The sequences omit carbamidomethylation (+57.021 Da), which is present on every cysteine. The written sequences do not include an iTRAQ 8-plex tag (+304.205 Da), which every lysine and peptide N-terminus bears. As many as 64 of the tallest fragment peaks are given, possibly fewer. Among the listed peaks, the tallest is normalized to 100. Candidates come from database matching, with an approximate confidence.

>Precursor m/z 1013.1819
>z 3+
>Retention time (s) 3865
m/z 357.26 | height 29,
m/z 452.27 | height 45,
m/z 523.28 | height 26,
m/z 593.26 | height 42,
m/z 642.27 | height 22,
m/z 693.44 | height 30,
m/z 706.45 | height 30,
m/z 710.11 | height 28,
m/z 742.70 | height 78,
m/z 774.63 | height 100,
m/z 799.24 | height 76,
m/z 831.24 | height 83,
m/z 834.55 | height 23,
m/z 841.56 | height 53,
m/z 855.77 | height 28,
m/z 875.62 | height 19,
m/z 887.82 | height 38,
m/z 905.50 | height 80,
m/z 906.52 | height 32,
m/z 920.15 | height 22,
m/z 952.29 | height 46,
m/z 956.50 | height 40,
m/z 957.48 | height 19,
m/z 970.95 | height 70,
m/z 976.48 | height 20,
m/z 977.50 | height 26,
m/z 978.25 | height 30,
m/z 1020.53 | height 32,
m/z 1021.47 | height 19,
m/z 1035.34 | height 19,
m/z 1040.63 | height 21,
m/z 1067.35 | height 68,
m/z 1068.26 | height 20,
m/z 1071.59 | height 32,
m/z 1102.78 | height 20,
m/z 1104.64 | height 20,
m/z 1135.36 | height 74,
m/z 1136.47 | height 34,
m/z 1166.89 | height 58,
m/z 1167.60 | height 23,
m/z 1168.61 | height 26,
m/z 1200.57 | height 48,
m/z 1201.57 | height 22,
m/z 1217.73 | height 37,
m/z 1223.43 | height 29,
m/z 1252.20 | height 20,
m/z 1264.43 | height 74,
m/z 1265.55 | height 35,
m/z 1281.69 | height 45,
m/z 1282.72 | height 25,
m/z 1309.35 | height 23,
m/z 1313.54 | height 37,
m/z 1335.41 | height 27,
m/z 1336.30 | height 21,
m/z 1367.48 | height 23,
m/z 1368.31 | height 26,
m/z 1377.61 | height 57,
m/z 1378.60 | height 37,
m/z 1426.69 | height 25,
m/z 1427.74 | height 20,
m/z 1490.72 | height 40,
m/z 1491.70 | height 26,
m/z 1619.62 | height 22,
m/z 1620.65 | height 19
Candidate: FAGLSLM[+15.9949]QLHELLEDDAQLGDM[+15.9949]VR (near certain, 99%)
Formula: C124[13C]7H213N34[15N]O43S2 | Precursor error: +1.2 ppm | Explained intensity: 59% | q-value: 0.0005 | Protein match: VPS37B subunit of ESCRT-I (Vps37b, D3ZU64) | Protein positions: 10-33 | Measured neutral mass: 3036.524 Da
Ions assigned: 593.26 (y5), 706.45 (y6 +L), 834.55 (y7 +Q), 905.50 (y8 +A), 1020.53 (y9 +D), 1135.36 (y10 +D), 1264.43 (y11 +E), 1377.61 (y12 +L), 1490.72 (y13 +L), 1619.62 (y14 +E), 452.27 (b1 +F), 523.28 (b2 +A), 693.44 (b4 +GL), 1040.63 (b7 +SLM[+15.9949]), 1168.61 (b8 +Q), 1281.69 (b9 +L), 710.11 (b10++ +H), 774.63 (b11++ +E), 831.24 (b12++ +L), 887.82 (b13++ +L), 952.29 (b14++ +E), 1067.35 (b16++ +DD), 1102.78 (b17++ +A), 1166.89 (b18++ +Q), 1223.43 (b19++ +L), 1309.35 (b21++ +GD), 906.52 (y8 isotope), 1021.47 (y9 isotope), 1136.47 (y10 isotope), 1265.55 (y11 isotope), 1282.72 (b9 isotope), 1378.60 (y12 isotope), 1491.70 (y13 isotope), 1620.65 (y14 isotope)

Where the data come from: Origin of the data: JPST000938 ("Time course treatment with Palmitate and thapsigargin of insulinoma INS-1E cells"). This one is from Rattus rattus. The digesting enzyme was trypsin. Instrument and fragmentation method: LTQ Orbitrap Velos, CID. Expect fragment mass errors of up to 0.5 m/z.